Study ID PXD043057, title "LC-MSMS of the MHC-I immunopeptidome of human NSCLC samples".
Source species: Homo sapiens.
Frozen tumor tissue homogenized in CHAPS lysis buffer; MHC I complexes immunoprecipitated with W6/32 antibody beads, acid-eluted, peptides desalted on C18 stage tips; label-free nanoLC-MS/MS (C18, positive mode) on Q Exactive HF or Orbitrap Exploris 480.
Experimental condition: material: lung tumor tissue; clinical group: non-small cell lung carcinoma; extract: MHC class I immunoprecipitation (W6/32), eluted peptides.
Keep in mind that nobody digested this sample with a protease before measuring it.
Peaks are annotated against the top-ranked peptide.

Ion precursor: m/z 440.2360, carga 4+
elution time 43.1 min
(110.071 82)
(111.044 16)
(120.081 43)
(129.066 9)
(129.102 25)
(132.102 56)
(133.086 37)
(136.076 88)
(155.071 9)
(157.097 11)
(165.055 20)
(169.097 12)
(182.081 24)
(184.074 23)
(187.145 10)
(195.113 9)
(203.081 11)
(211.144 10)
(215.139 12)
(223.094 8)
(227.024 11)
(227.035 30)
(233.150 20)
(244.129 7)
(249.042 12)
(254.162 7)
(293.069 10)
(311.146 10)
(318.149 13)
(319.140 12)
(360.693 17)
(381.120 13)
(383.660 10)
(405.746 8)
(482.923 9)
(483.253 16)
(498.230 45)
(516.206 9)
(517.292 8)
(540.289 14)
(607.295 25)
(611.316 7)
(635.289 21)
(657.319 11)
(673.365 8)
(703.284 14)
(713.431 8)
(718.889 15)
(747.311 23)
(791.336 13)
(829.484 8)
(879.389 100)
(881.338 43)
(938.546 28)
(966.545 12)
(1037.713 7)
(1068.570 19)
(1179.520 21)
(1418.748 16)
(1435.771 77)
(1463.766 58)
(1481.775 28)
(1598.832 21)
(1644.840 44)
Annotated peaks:
132.102	y1
254.162	b2
498.230	b4
635.289	b5
318.149	b5++
1463.766	b11
607.295	a5
1435.771	a11
110.071	Imm-H
120.081	Imm-F
136.076	Imm-Y
Plausible peptides:
#1 PREDHLFRKFHYL (very likely)
Modifications: none
Elemental formula: C83H120N24O19
Calculated monoisotopic mass: 1756.9162 Da
Precursor error: -0.7 ppm
Bond coverage: 5 of 12
Organism: Homo sapiens